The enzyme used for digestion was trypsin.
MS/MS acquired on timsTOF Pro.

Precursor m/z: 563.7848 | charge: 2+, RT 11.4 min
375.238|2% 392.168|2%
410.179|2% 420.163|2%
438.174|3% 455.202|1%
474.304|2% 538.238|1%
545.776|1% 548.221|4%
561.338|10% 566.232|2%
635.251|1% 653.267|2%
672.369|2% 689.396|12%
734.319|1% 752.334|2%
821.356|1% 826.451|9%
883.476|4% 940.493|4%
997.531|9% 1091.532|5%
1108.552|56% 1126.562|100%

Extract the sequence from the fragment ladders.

For the precursor at m/z 563.7848 in charge state 2+, the neutral mass is 1125.555 Da.

y ladder from the C-terminus, baseline water + proton = 19.018:
y ion 375.238: +356.220 = a stretch that the mass alone does not identify
y ion 474.304: +99.066 = V
y ion 561.338: +87.034 = S
y ion 689.396: +128.058 = Q
y ion 826.451: +137.055 = H
y ion 883.476: +57.025 = G
y ion 940.493: +57.017 = G
y ion 997.531: +57.038 = G
Last y -> MH+ (whole peptide): 129.03 = E

Beginning at a proton (1.007), read the b ions from the N-terminus:
b ion 438.174: +437.167 = a stretch that the mass alone does not identify
b ion 566.232: +128.058 = Q
b ion 653.267: +87.035 = S
b ion 752.334: +99.067 = V
What is left from the last b ion to MH+ less water: 356.22 = a stretch that the mass alone does not identify

Sequence with mass gaps: EGGGHQSV[gap 356.220].

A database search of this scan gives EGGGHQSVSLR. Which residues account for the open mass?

The gap of 356.220 is SLR, calculated 356.217.
Total: 1125.553 Da calculated, 1125.555 Da from the precursor.

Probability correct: 99%
Fragment ions: {"y3": 375.238, "y4": 474.304, "y5": 561.338, "y6": 689.396, "y7": 826.451, "y8": 883.476, "y9": 940.493, "y10": 997.531, "b5": 438.174, "b6": 566.232, "b7": 653.267, "b8": 752.334, "y6-NH3": 672.369, "b5-H2O": 420.163, "b6-H2O": 548.221, "b7-H2O": 635.251, "b8-H2O": 734.319, "b9-H2O": 821.356, "a5": 410.179, "a6": 538.238, "prec": 1126.562}